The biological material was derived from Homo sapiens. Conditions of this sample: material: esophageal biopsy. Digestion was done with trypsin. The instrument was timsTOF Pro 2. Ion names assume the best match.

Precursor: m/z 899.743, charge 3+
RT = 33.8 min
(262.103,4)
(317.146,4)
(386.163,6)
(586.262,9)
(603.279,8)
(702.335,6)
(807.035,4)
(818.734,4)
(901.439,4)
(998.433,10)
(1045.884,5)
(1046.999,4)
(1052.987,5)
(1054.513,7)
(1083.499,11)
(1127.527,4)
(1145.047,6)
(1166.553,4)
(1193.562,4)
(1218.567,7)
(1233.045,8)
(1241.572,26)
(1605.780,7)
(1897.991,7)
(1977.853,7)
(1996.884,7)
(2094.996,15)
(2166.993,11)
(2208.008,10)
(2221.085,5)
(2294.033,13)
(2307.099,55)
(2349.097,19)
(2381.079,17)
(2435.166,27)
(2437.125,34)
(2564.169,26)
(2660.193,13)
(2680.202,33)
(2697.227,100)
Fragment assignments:
262.10 y2 +QD
2095.00 y20
1083.50 y21^2 +A
2294.03 y22 +Q
2381.08 y23 +S
1241.57 y24^2 +T
317.15 b3 +SQT
603.28 b6 +SQA
702.34 b7 +V
2208.01 b22
2307.10 b23 +V
1218.57 b24^2 +E
2564.17 b25 +Q
1977.85 y19-H2O
1233.05 y24-NH3^2
386.16 b4-H2O
1145.05 b23-H2O^2
2697.23 precursor
Assignment: SQTSQAVTGGHTQIQAGSHTETVEQD
Posterior probability: 90%
Monoisotopic mass: 2696.2274 Da
Observed mass: 2696.207 Da
Residues whose order the peaks leave open: S1-Q2, T8-T22